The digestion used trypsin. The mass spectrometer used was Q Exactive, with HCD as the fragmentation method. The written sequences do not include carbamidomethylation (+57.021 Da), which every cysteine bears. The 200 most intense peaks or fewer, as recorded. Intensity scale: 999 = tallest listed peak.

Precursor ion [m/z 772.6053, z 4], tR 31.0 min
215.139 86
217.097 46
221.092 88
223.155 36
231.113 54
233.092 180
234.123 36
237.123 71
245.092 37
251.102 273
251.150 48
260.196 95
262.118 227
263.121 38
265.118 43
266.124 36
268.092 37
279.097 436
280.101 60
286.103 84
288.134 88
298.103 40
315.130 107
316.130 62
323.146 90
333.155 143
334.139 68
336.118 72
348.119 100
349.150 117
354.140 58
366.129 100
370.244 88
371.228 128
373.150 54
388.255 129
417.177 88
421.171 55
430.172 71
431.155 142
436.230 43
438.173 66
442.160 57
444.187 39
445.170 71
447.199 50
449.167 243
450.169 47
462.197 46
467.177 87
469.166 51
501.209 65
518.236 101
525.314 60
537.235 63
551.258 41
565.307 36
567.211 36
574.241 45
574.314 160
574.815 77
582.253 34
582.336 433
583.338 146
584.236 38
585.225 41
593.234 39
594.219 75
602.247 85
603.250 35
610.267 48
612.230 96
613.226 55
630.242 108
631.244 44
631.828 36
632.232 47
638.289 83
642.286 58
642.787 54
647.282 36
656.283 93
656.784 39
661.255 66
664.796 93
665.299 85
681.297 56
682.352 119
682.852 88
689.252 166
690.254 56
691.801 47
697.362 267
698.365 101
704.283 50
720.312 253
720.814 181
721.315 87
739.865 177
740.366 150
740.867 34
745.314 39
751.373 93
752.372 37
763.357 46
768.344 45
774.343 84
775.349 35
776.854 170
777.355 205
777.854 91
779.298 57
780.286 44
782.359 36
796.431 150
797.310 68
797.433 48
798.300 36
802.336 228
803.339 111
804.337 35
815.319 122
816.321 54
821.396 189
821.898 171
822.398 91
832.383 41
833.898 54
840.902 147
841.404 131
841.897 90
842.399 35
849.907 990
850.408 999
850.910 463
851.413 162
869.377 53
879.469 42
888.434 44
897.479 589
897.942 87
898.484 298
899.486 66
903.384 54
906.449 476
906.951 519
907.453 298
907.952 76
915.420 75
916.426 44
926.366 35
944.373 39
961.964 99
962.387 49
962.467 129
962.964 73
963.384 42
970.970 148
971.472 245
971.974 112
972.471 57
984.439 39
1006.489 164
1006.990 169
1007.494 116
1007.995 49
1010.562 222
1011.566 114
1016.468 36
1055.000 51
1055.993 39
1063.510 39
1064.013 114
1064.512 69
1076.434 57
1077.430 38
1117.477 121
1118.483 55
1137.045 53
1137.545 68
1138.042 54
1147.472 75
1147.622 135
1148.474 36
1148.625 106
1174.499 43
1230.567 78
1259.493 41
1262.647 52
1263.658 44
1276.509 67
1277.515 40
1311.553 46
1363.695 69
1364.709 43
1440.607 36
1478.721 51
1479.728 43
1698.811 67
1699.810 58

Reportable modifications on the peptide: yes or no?
None.

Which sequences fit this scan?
{"YDSTYGQFNAEIGYDTDHITVDGHQIK": "99%"}

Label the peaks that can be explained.
* 850.408 = y15++ M+1
* 849.907 = y15++
* 897.479 = y8
* 906.951 = y16++ M+1
* 906.449 = y16++
* 850.910 = y15++ M+2
* 279.097 = b2
* 582.336 = y5
* 907.453 = y16++ M+2
* 898.484 = y8 M+1
* 251.102 = a2
* 697.362 = y6
* 971.472 = y17++ M+1
* 449.167 = b4-H2O
* 262.118 = internal-FN
* 1010.562 = y9
* 821.396 = y14++
* 739.865 = y13++
* 821.898 = y14++ M+1
* 1006.990 = y18++ M+1
* 1006.489 = y18++
* 851.413 = y15++ M+3
* 574.314 = y10++
* 740.366 = y13++ M+1
* 796.431 = y7
* 970.970 = y17++
* 840.902 = y15-H2O++
* 583.338 = y5 M+1
* 333.155 = internal-GQF
* 1147.622 = y10
* 841.404 = y15-H2O++ M+1
* 962.467 = y17-H2O++ M+1
* 388.255 = y3
* 371.228 = y3-NH3
* 815.319 = b7
* 682.352 = y12++
* 349.150 = internal-YGQ
* 1007.494 = y18++ M+2
* 1011.566 = y9 M+1
* 971.974 = y17++ M+2
* 630.242 = b5
* 315.130 = internal-NAE
* 1148.625 = y10 M+1
* 698.365 = y6 M+1
* 366.129 = b3
* 348.119 = b3-H2O
* 961.964 = y17-H2O++
* 612.230 = b5-H2O
* 260.196 = y2
* 822.398 = y14++ M+2
* 323.146 = internal-GHQ
* 370.244 = y3-H2O
* 682.852 = y12++ M+1
* 221.092 = internal-YG
* 467.177 = b4
* 897.942 = y16-NH3++
* 215.139 = internal-IT
* 602.247 = a5
* 574.815 = y10++ M+1
* 907.952 = y16++ M+3
* 1147.472 = b10
* 962.964 = y17-H2O++ M+2
* 336.118 = internal-GYD
* 237.123 = internal-TY-CO
* 1363.695 = y12
* 797.310 = b7-H2O
* 1137.545 = y20++ M+1
* 1276.509 = b11
* 1698.811 = y15
* 438.173 = internal-DGHQ
* 899.486 = y8 M+2
* 525.314 = y4
* 280.101 = b2 M+1
* 354.140 = internal-TDH
* 1699.810 = y15 M+1
* 1076.434 = b9
* 972.471 = y17++ M+3
* 1138.042 = y20++ M+2
* 816.321 = b7 M+1
* 1137.045 = y20++
* 1262.647 = y11
* 1478.721 = y13
* 469.166 = internal-DTDH
* 1055.000 = y19-NH3++
* 447.199 = internal-GQFN
* 962.387 = b8
* 1007.995 = y18++ M+3
* 251.150 = internal-HI
* 797.433 = y7 M+1
* 450.169 = b4-H2O M+1
* 462.197 = internal-FNAE
* 768.344 = p-NH3++++
* 631.244 = b5 M+1
* 1263.658 = y11 M+1
* 1364.709 = y12 M+1
* 436.230 = internal-GHQI
* 265.118 = internal-TY
* 1479.728 = y13 M+1
* 963.384 = b8 M+1
* 879.469 = y8-H2O
* 1259.493 = b11-NH3
* 1277.515 = b11 M+1
* 944.373 = b8-H2O
* 1063.510 = y19++
* 263.121 = internal-FN M+1
* 1077.430 = b9 M+1
* 223.155 = internal-HI-CO
* 266.124 = internal-HQ
* 565.307 = y5-NH3
* 1148.474 = b10 M+1
* 234.123 = internal-FN-CO
* 798.300 = b7-NH3
* 631.828 = y11++
* 603.250 = a5 M+1
* 740.867 = y13++ M+2

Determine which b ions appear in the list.
b2, b3, b4, b5, b7, b8, b9, b10 and b11.

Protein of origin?
Glyceraldehyde-3-phosphate dehydrogenase (gap, B5Y8H9, Coprothermobacter proteolyticus), residues 47 to 73.